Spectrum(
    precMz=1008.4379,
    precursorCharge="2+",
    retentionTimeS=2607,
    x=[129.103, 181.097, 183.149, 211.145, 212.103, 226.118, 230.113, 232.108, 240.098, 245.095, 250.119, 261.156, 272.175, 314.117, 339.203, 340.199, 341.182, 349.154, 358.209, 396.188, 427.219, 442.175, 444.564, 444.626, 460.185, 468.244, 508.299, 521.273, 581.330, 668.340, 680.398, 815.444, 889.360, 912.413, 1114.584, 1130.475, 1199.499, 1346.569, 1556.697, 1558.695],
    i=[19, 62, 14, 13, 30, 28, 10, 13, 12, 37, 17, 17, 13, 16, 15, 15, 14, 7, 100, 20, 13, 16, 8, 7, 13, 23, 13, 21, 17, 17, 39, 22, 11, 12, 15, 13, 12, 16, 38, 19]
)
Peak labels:
y1-H2O: 129.103
b2-CH4SO: 181.097
internal-PL-CO: 183.149
internal-PL: 211.145
internal-PN: 212.103
internal-QP: 226.118
b2: 245.095
y2: 261.156
b3-H2O: 314.117
internal-QPL: 339.203
y3-H2O: 340.199
y3-NH3: 341.182
y3: 358.209
b4-CH4SO: 396.188
internal-PLTD: 427.219
b4-H2O: 442.175
b4: 460.185
y4: 521.273
y5: 668.340
y7: 912.413
y9: 1130.475
y11: 1346.569
y13: 1556.697
Best hit: M(+15.99)PSQPLTDSMEDFYPNK (0.99)
Modified residues: oxidation on M1
Chemical formula: C87H130N20O31S2
Calculated monoisotopic mass: 2014.8652 Da
Mass error: -2.0 ppm
Share of listed intensity explained: 68%
Backbone bonds with an ion: 9 of 16
Protein: Leucine-rich repeat and calponin homology domain-containing protein 2 (LRCH2, Q5VUJ6)
Location: 325-341

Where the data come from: Sampled organism(s): Homo sapiens. The digesting enzyme was trypsin. Note that fragmentation was by HCD.